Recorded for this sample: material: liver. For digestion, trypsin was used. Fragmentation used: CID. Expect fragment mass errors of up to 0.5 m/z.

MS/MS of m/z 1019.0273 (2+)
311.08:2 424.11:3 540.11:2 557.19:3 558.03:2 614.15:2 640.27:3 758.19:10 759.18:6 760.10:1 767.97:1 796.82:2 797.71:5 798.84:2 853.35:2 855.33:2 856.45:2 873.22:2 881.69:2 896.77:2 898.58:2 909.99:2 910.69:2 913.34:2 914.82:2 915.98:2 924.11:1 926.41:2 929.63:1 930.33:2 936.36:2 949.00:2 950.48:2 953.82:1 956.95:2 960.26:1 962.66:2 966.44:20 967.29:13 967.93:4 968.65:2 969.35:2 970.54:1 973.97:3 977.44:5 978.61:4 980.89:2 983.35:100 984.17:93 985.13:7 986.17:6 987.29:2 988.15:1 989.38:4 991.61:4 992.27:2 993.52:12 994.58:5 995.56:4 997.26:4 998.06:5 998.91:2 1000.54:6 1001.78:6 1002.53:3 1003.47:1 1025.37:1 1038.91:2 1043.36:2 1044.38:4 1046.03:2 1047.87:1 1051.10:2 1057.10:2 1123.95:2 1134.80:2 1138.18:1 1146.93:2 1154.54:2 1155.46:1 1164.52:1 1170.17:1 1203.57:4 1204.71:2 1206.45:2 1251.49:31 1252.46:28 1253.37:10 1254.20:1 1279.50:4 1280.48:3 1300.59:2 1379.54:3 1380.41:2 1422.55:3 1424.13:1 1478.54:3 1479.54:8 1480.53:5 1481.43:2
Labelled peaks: 424.11 (b4-H2O) | 640.27 (b6-H2O) | 758.19 (y5) | 759.18 (y5+i) | 873.22 (y6) | 1251.49 (y10) | 1252.46 (y10+i) | 1279.50 (b12) | 1280.48 (b12+i) | 1379.54 (y11) | 1380.41 (y11+i)
Best hit: (+57.02)-LASLSEKPPAIDWAYYR (30%)
Observed mass: 2036.040 Da